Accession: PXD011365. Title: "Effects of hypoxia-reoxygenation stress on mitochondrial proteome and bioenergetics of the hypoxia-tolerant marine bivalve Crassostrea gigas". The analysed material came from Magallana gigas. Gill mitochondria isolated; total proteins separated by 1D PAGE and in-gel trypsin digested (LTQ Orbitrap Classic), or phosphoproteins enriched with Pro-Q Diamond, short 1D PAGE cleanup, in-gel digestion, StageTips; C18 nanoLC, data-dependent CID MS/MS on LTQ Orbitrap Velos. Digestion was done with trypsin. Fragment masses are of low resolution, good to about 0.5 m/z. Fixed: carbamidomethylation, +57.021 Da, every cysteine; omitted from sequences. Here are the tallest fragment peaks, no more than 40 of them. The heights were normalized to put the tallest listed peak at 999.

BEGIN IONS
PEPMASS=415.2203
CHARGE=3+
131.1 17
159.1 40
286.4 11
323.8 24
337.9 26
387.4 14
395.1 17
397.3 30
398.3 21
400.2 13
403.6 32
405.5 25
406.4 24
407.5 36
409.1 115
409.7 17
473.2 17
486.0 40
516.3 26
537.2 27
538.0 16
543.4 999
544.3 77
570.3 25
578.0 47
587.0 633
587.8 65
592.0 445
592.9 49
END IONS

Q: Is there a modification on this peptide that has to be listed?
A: No reportable modification.

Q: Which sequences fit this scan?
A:
1. ASDRPFYFIK, confident, 99%

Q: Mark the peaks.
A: 159.1 is b2 | 337.9 is b6++ | 409.1 is prec-H2O+++ | 486.0 is y7++ | 543.4 is y8++ | 570.3 is y4 | 587.0 is y9++